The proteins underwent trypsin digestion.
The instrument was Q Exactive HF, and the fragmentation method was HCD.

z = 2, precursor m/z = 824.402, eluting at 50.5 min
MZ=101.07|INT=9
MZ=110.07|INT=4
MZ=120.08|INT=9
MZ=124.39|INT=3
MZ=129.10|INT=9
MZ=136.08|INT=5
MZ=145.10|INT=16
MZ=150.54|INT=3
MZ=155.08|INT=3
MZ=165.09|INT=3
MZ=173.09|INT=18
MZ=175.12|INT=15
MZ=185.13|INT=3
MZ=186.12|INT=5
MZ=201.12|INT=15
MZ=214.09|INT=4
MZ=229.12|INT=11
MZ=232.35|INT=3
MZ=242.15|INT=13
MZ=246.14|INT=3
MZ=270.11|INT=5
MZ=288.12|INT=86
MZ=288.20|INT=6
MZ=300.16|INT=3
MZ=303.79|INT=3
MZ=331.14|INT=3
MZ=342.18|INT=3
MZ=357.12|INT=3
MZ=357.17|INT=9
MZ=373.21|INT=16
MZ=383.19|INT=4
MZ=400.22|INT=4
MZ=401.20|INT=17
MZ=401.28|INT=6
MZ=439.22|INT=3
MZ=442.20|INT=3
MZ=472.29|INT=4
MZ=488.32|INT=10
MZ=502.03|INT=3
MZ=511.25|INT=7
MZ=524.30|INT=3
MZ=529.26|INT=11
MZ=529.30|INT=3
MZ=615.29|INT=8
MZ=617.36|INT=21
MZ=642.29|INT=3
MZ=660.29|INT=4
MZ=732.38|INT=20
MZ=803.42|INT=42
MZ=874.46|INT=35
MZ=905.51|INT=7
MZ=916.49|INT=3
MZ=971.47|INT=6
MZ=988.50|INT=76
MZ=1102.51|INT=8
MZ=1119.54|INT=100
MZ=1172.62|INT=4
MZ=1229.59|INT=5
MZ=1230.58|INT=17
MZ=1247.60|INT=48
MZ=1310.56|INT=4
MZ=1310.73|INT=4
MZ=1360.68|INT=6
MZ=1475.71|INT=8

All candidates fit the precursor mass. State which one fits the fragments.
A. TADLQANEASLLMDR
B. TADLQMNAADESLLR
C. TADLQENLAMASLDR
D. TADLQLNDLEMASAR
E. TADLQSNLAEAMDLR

B - TADLQMNAADESLLR.

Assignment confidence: 0.99
Ion assignments: y1 175.12; y2 288.20; y3 401.28; y4 488.32; y5 617.36; y6 732.38; y7 803.42; y8 874.46; y9 988.50; y10 1119.54; y11 1247.60; y12 1360.68; y13 1475.71; b2 173.09; b3 288.12; b4 401.20; b5 529.26; b6 660.29; y9-NH3 971.47; y10-NH3 1102.51; y11-H2O 1229.59; y11-NH3 1230.58; y11-H2O++ 615.29; b2-H2O 155.08; b3-H2O 270.11; b4-H2O 383.19; b5-H2O 511.25; b6-H2O 642.29; a2 145.10; a4 373.21; internal-SL 201.12; internal-DL 229.12; internal-LQ 242.15; internal-ADL 300.16; internal-DLQ 357.17; Imm-Q 101.07